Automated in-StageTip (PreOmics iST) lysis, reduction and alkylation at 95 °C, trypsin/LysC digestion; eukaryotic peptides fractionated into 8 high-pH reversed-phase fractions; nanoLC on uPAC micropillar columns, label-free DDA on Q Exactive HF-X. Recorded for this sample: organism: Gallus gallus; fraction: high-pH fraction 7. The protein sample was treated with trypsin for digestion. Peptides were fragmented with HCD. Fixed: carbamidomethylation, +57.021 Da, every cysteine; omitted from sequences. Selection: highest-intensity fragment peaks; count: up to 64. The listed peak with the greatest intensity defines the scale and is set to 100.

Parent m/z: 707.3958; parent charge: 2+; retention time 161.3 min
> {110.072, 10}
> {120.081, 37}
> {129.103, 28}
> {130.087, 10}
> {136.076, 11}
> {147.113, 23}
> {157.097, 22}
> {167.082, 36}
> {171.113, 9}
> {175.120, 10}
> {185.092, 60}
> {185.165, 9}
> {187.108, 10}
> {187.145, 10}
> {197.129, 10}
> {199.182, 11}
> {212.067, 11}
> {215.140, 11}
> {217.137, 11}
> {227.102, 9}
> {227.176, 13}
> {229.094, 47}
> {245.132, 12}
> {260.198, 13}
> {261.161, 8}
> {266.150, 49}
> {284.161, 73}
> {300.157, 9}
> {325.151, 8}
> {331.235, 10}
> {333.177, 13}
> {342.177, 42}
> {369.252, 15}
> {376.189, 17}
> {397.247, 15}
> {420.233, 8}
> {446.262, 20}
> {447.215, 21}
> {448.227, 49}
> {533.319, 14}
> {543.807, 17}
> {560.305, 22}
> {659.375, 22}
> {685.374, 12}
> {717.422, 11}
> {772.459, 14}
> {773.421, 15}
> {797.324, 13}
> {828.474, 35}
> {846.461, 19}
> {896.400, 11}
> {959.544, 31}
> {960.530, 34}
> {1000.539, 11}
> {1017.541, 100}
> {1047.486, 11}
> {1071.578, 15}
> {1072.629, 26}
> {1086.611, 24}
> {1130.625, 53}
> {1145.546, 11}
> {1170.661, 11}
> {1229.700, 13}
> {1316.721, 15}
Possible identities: {"NNLLLESLELQK": "good"}
Molecular formula: C62H108N16O21
Calculated mass: 1412.7875 Da
Precursor mass error: -7.4 ppm
Bonds covered: 6 of 11
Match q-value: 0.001
Source protein: Zinc finger protein 518B (ZNF518B, A0A8V0YAM8)
Observed mass: 1412.777 Da
Order taken from the database: S7-Q11
Peak identities: 129.103 y1-18, 130.087 y1-17, 147.113 y1, 212.067 b2-17, 229.094 b2, 325.151 b3-17, 342.177 b3, 717.422 y6, 846.461 y7, 959.544 y8, 1072.629 y9
Likely co-fragmented peptide: PSVIGFLSGHKGSK, charge 2, m/z 707.40; its peaks: 185.092 b2, 284.161 b3, 397.247 b4, 960.530 y9, 1229.700 y12